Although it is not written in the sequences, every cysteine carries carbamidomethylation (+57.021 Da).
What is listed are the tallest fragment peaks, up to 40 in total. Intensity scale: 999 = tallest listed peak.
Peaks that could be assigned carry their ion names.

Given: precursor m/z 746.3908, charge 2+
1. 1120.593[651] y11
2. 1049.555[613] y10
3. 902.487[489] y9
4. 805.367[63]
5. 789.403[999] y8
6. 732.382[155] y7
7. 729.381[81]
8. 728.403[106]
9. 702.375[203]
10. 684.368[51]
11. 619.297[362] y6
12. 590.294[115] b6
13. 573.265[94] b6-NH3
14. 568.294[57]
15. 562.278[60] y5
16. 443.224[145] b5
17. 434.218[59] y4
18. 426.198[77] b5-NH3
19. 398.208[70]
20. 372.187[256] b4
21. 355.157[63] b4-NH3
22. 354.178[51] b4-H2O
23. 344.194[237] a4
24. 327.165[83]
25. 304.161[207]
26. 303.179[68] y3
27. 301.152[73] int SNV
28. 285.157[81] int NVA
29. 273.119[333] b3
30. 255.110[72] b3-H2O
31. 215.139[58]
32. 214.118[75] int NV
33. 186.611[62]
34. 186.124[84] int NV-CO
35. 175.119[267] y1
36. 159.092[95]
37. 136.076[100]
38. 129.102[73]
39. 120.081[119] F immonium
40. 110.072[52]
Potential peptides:
* ASNVAFIGIGQMGAR (99%)
Mods: none; Chemical formula: C64H106N20O19S; Error: +0.4 ppm; Bonds covered: 11 of 14; Organism: Psylliodes chrysocephalus; Neutral mass: 1490.767 Da; Specificity: one end was not made by the enzyme

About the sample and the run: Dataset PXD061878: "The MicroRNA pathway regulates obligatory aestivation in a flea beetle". The biological source of the sample is Psylliodes chrysocephalus. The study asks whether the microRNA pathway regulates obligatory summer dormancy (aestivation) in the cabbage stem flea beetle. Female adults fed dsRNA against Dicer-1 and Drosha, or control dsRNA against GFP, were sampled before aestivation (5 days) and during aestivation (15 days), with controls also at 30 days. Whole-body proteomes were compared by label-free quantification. Experimental condition: material: whole body, adult females (pool of 4). Digestion of the proteins employed trypsin. Peptides were fragmented with HCD and the spectra were recorded on Q Exactive.